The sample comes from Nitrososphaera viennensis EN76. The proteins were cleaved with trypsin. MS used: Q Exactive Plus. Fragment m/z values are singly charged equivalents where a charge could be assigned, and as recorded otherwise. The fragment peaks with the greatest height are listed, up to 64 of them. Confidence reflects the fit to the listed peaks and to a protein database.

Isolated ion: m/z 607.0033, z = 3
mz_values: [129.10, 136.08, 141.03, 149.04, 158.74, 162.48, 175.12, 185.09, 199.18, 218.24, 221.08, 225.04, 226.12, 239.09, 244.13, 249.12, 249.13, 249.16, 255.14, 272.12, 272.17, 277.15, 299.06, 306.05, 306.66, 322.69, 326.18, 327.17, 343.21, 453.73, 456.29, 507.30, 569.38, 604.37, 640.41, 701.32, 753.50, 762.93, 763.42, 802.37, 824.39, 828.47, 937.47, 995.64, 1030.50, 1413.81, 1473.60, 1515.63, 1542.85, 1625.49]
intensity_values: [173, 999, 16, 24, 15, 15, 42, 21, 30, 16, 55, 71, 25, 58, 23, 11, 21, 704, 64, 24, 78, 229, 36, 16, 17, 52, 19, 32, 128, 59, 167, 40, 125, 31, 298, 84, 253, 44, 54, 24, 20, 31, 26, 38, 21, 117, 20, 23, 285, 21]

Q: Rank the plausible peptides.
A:
- YLETSETNKLALIAPR | 99%

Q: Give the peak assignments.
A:
* 175.12 = y1+
* 272.17 = y2+
* 343.21 = y3+
* 456.29 = y4+
* 569.38 = y5+
* 640.41 = y6+
* 753.50 = y7+
* 995.64 = y9+
* 1413.81 = y13+
* 1542.85 = y14+
* 828.47 = y15++
* 277.15 = b2+
* 255.14 = y2-NH3+
* 326.18 = y3-NH3+
* 604.37 = y11-H2O++
* 762.93 = y14-H2O++
* 763.42 = y14-NH3++
* 249.16 = a2+
* 136.08 = Y immonium

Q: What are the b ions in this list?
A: b2.

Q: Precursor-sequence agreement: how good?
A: Error in ppm: -0.4 (calculated m/z 607.0035).